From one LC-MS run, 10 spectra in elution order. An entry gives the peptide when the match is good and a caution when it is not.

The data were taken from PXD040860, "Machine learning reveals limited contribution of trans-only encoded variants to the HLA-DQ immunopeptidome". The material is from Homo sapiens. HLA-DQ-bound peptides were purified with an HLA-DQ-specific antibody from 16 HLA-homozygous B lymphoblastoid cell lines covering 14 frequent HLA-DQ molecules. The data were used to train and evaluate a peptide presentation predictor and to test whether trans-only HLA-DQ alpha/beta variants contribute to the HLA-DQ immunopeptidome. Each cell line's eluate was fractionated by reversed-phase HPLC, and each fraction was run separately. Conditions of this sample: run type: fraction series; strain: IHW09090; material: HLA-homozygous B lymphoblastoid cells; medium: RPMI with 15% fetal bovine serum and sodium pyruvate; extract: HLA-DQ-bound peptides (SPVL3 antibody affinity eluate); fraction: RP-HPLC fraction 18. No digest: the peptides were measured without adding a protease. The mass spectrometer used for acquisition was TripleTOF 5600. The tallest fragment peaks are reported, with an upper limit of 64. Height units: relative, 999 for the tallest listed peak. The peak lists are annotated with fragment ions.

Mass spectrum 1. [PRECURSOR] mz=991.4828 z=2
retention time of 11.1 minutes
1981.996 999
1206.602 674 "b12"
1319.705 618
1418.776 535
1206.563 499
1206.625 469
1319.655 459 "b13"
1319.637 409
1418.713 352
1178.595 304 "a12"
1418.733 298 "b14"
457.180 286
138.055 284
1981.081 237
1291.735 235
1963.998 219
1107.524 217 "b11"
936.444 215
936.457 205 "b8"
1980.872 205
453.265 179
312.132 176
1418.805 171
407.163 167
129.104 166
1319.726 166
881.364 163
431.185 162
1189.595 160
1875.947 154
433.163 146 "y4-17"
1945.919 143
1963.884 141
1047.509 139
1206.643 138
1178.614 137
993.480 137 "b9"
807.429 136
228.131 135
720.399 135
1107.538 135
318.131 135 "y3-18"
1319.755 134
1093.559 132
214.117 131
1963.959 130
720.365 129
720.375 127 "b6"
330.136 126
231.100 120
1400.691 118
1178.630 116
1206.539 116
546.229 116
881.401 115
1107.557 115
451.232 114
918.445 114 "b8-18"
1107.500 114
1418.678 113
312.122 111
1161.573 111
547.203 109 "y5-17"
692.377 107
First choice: [Acetyl]-ALNKNHSEGGGVIVNNTES, probability 50%; or ALNK[Acetyl]NHSEGGGVIVNNTES, probability 40%
The fragments leave the site open.

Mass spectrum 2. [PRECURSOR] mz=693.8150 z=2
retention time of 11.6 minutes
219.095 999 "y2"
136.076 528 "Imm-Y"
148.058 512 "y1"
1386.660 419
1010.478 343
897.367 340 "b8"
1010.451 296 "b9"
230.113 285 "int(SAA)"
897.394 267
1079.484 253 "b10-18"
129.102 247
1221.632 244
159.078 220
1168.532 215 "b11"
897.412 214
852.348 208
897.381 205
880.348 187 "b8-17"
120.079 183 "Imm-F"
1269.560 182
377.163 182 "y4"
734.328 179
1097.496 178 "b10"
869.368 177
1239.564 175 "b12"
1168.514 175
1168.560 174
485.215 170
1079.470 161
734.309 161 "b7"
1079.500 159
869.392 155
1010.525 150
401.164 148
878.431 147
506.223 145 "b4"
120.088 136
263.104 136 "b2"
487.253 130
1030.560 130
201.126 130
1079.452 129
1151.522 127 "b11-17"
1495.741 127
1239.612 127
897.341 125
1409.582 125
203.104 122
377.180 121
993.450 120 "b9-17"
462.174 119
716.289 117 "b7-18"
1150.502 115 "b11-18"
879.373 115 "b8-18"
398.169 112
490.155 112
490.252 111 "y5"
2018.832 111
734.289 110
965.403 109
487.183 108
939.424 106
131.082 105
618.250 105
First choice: FDKDGNGYISAAE, probability 99%

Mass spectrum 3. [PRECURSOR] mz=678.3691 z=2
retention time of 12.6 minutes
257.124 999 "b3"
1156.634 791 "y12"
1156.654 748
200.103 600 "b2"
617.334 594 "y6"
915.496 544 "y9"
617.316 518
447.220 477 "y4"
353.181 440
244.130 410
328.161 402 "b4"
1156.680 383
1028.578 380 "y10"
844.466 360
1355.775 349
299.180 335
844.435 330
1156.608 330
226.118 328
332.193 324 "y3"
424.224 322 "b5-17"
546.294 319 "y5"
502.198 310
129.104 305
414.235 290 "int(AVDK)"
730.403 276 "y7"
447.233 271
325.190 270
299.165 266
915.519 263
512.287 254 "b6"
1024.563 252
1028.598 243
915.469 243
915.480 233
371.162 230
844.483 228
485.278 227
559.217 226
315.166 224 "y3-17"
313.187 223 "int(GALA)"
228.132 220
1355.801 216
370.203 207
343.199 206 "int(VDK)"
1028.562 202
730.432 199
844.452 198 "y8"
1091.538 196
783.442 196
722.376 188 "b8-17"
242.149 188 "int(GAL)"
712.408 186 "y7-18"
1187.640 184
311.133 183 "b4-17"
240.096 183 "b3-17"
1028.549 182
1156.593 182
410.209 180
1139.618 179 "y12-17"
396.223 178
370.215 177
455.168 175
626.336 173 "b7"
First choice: AQGALANIAVDKAN, probability 99%

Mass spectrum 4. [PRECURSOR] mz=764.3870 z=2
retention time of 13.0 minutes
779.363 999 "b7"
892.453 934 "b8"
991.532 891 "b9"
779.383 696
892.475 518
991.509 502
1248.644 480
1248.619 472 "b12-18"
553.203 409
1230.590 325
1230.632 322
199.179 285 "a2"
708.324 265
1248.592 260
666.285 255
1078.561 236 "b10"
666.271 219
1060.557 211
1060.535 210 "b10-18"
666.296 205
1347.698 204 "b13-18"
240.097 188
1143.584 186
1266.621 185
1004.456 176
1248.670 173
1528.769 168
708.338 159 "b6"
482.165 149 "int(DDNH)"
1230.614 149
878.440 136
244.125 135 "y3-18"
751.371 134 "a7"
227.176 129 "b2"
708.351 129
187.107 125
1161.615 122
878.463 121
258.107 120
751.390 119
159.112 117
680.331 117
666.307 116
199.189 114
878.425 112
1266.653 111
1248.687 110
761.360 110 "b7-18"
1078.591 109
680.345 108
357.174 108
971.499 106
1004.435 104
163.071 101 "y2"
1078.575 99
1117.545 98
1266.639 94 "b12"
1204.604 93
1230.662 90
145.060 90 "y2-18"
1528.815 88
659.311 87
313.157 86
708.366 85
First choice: IIDDNHAIVSTSVGS, probability 99%

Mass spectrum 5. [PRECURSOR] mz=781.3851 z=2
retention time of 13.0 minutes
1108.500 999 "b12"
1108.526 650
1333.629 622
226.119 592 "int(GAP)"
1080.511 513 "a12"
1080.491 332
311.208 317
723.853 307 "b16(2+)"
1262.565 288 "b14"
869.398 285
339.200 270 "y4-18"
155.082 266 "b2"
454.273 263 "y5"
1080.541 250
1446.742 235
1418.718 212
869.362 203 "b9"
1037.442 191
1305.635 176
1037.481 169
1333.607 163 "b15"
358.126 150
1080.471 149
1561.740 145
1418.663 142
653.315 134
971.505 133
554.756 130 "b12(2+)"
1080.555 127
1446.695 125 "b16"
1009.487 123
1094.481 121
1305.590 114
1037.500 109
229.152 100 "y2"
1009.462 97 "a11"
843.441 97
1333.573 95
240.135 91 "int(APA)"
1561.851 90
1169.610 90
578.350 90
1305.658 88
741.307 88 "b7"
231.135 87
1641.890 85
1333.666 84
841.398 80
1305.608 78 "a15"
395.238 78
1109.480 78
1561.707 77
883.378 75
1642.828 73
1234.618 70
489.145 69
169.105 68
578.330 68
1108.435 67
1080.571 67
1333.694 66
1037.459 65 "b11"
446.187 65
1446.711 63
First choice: GPDEADRGAPAAPGALP, probability 99%

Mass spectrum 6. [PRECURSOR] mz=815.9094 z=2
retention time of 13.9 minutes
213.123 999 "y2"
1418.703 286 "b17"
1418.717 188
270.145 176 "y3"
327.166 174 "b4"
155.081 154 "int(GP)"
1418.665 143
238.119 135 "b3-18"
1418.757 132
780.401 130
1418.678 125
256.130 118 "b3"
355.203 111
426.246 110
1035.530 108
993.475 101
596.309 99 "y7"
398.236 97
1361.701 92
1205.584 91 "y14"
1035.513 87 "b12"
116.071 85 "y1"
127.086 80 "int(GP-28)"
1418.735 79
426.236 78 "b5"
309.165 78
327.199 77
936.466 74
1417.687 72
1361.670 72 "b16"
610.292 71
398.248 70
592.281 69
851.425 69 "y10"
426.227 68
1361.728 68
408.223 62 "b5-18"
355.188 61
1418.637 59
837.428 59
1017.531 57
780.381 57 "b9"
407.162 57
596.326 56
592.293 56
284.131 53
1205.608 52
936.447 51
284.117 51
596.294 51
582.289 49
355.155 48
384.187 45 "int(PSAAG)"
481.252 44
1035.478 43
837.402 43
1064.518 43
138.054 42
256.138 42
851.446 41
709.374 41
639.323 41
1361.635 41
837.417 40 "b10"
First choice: APSAVPDAAGPTPSAAGPP, probability 99%

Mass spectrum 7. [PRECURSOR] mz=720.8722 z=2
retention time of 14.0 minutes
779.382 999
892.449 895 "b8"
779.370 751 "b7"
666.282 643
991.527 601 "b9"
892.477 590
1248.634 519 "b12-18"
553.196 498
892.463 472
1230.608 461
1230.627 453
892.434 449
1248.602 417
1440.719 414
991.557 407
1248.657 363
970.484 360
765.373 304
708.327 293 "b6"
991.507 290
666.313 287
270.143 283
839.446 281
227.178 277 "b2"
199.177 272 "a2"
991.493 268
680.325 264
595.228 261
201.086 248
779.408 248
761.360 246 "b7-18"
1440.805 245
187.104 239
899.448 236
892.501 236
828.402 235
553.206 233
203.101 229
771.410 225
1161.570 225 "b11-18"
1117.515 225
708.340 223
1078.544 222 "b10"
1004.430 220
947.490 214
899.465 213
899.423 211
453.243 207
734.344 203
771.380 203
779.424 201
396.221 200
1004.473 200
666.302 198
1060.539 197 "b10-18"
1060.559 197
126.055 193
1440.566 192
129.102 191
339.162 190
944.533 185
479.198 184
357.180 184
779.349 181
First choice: IIDDNHAIVSTSVG, probability 90%

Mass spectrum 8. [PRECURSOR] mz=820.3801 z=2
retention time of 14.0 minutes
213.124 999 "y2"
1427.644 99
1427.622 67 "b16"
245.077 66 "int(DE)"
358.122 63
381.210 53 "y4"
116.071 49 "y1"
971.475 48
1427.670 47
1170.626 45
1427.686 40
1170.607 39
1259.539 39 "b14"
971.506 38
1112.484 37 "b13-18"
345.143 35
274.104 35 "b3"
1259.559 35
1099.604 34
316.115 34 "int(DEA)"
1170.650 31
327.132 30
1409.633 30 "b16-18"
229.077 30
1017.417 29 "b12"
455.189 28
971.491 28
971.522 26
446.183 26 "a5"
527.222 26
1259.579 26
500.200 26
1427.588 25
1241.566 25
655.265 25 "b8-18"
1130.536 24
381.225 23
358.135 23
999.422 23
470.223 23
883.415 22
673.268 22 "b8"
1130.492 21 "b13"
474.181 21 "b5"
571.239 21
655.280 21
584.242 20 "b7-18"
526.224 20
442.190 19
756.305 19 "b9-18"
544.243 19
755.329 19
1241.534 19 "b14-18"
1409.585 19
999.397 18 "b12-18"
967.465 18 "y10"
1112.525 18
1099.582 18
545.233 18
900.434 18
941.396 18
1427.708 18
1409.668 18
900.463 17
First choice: GTDEAAGATGDAIEPAPP, probability 90%

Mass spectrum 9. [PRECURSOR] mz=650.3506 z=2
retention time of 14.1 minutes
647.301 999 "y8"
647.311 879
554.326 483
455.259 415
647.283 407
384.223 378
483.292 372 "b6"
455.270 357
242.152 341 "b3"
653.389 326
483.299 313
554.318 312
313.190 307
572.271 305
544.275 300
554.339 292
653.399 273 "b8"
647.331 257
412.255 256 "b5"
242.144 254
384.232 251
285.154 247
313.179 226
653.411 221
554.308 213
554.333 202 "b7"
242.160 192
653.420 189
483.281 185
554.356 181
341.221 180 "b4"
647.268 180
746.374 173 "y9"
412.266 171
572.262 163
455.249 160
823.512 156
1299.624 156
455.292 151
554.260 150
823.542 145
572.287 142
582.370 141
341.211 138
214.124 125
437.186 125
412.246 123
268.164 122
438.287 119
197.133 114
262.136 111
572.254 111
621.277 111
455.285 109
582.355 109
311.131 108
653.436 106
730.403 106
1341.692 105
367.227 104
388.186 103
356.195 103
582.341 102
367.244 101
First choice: AAVVAAAVPSSGSGVG, probability 90%

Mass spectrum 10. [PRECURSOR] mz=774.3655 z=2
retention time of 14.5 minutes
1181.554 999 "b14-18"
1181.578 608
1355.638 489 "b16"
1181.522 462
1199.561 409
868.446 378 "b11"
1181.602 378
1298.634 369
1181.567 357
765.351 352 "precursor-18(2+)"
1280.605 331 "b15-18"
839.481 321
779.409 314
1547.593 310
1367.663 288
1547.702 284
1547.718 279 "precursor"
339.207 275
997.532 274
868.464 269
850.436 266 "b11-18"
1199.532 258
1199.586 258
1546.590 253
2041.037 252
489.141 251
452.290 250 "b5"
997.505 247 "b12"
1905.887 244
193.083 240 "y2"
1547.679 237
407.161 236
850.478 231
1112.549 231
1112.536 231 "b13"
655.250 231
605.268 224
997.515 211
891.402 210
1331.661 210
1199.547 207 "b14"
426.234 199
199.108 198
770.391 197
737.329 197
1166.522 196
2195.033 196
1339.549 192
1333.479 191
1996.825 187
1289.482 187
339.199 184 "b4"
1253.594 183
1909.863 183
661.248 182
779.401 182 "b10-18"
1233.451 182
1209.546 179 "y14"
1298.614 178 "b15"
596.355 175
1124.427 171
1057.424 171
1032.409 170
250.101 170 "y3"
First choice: LPGALGSGGSAEDSVGSS, probability 90%